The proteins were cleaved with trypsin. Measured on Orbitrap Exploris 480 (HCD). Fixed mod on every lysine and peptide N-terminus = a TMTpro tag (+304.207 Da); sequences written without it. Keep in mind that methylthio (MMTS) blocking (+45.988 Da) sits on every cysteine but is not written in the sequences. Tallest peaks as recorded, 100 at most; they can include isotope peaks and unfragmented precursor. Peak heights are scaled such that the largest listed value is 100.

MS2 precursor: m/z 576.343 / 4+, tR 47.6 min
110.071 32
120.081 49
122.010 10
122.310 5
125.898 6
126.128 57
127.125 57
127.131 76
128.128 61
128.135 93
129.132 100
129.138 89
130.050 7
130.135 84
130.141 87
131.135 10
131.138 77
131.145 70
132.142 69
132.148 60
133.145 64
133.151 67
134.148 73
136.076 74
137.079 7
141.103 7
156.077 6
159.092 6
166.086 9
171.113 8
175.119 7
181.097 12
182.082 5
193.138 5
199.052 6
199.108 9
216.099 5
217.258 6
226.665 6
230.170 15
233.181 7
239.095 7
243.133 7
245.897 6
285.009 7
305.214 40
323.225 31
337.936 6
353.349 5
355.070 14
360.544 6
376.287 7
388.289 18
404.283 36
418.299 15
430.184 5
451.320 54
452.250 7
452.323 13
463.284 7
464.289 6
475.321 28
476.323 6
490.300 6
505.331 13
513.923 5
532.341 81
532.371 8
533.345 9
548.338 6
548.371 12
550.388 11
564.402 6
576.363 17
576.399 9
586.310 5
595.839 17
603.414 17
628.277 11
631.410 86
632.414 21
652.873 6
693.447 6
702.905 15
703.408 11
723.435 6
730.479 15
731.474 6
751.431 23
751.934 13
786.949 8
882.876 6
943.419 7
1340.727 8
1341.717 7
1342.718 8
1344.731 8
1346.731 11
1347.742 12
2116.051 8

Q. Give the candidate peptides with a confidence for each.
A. VAGVVAPTLPREDLEK
Certainty: 0.99

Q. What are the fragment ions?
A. 126.128 -> tag reporter, 127.125 -> tag reporter, 127.131 -> tag reporter, 128.128 -> tag reporter, 128.135 -> tag reporter, 129.132 -> tag reporter, 129.138 -> tag reporter, 130.135 -> tag reporter, 130.141 -> tag reporter, 131.135 -> tag reporter, 131.138 -> tag reporter, 131.145 -> tag reporter, 132.142 -> tag reporter, 132.148 -> tag reporter, 133.145 -> tag reporter, 133.151 -> tag reporter, 134.148 -> tag reporter, 305.214 -> intact tag, 376.287 -> a1+, 404.283 -> b1+, 451.320 -> y1+, 452.323 -> y1+ 13C, 475.321 -> b2+, 476.323 -> b2+ 13C, 532.341 -> b3+, 533.345 -> b3+ 13C, 595.839 -> y7++, 603.414 -> a4+, 631.410 -> b4+, 632.414 -> b4+ 13C, 693.447 -> y3+, 702.905 -> y9++, 703.408 -> y9++ 13C, 730.479 -> b5+, 751.431 -> y10++, 751.934 -> y10++ 13C, 786.949 -> y11++

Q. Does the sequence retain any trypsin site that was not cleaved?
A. Missed after R11; count 1.

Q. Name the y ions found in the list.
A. y1, y3, y7, y9, y10 and y11.

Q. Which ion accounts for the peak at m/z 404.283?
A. m/z 404.283 is assigned as b1+, that is, the first residue (V), charge 1+.